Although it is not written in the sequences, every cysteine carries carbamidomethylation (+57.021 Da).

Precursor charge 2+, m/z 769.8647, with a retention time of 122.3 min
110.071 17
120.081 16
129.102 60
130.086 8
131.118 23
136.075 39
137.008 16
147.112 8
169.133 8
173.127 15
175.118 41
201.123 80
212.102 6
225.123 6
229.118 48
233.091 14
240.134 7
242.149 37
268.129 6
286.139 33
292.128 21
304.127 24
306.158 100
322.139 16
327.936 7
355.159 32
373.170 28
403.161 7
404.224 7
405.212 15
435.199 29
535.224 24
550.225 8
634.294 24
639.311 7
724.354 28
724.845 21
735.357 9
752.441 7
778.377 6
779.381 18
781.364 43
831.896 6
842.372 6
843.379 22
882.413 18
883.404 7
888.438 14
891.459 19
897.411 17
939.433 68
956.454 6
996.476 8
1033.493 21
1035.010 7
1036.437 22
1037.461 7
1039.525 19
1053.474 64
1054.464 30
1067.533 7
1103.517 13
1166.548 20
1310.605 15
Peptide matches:
#1 DLGSLNGTFVNDMR | very high
Molecular formula: C64H103N19O23S; Share of listed intensity explained: 51%; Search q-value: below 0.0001; Order not fixed by the main ion series: D1-L2, N11-D12
Marked peaks:
m/z 306.158: y2
m/z 201.123: a2
m/z 939.433: y8
m/z 1053.474: y9
m/z 229.118: b2
m/z 781.364: y6
m/z 175.118: y1
m/z 286.139: b3
m/z 355.159: b4-H2O
m/z 373.170: b4
m/z 634.294: y5
m/z 535.224: y4
m/z 1036.437: y9-NH3
m/z 1166.548: y10
m/z 882.413: y7
m/z 120.081: F immonium
m/z 405.212: internal-GTFV
m/z 1310.605: y12
m/z 639.311: b7-H2O
m/z 268.129: b3-H2O

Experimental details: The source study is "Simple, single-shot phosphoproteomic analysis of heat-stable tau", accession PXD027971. Species listed for the study: Macaca mulatta and Rattus norvegicus. Digestion: trypsin. MS instrument: Q Exactive.